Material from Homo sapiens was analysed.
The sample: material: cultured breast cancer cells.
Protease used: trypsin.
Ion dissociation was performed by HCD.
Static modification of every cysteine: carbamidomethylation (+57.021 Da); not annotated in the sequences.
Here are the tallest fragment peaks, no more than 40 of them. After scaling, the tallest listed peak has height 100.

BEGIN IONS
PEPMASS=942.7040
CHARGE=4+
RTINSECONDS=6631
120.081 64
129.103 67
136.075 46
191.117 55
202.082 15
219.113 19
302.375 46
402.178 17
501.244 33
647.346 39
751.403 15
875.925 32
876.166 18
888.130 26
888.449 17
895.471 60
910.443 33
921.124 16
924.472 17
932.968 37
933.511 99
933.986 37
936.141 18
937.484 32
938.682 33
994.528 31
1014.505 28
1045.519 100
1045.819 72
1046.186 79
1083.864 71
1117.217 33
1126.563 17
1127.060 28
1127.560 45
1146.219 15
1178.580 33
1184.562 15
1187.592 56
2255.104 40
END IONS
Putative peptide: AFNSVDPTFDNSVPSKSEAKDNFFEVFTPVFER - tentative
Precursor neutral mass: 3766.787 Da
Labelled peaks:
  647.346 y5
  895.471 y7
  994.528 y8
  1187.592 y20++
  1045.519 y27+++
  1083.864 y28+++
  219.113 b2
  1178.580 y20-H2O++
  402.178 b4-H2O
  501.244 b5-H2O
  191.117 a2
  120.081 imm F